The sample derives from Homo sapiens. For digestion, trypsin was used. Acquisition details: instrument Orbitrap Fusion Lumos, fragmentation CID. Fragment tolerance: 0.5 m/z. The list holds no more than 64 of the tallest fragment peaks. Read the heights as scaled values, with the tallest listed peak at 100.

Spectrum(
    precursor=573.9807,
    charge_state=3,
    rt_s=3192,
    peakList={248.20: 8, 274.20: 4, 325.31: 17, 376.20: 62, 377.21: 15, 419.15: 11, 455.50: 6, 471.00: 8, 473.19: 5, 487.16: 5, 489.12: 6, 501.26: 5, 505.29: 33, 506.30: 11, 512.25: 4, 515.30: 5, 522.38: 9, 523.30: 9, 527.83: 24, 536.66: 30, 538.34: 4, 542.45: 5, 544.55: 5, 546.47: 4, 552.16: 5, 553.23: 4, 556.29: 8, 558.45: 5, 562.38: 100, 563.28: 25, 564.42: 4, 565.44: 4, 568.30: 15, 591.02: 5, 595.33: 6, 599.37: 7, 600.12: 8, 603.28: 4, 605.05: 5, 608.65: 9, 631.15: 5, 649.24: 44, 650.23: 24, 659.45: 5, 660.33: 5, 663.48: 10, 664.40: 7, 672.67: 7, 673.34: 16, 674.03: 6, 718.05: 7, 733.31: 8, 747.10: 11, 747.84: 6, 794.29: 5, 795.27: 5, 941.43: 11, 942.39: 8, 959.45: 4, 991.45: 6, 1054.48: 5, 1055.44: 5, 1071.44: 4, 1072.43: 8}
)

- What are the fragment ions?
  y1 +K(+229.16) at 376.20 | y2 +E at 505.29 | y3 +G at 562.38 | y4 +S at 649.24 | y4++ at 325.31 | y11++ at 747.10 | b9 at 1071.44 | b9++ at 536.66 | b11++ +SG at 608.65 | b8-NH3 at 941.43 | precursor-H2O+++ at 568.30 | y1 isotope at 377.21 | y2 isotope at 506.30 | y3 isotope at 563.28 | y4 isotope at 650.23 | b8-NH3 isotope at 942.39

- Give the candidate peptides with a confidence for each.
  - QVFGHLEFLSGEK(+229.16)	99%